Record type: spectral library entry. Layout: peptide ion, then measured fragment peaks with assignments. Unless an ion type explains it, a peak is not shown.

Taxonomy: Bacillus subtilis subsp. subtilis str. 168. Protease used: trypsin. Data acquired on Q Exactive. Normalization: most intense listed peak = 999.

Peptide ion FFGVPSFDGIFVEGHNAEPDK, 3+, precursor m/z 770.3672
110.071 -- 106 "immonium H"
120.081 -- 999 "immonium F"
129.103 -- 311 "y(1)-H2O"
157.097 -- 64 "int(GV)"
167.082 -- 46 "int(PS-H2O)"
185.092 -- 151 "int(PS)"
186.087 -- 124 "int(NA)"
205.098 -- 42 "int(FG)"
213.088 -- 41 "int(PD)"
219.150 -- 74 "int(FV-CO)"
247.144 -- 131 "int(FV)"
267.149 -- 654 "a(2)"
295.144 -- 574 "b(2)"
304.167 -- 48 "int(FGV)"
352.166 -- 732 "b(3)"
359.193 -- 313 "y(3)"
433.219 -- 45 "b(4)-H2O"
447.185 -- 132 "int(PSFD)"
470.225 -- 35 "y(4)-H2O"
488.234 -- 37 "y(4)"
504.209 -- 62 "int(PSFDG)"
617.291 -- 38 "int(PSFDGI)"
673.312 -- 41 "y(6)"
867.404 -- 42 "y(8)"
1095.486 -- 44 "y(10)"
1242.589 -- 215 "y(11)"
1412.672 -- 97 "y(13)"
1858.865 -- 261 "y(17)"
Confidence: very strong, 99%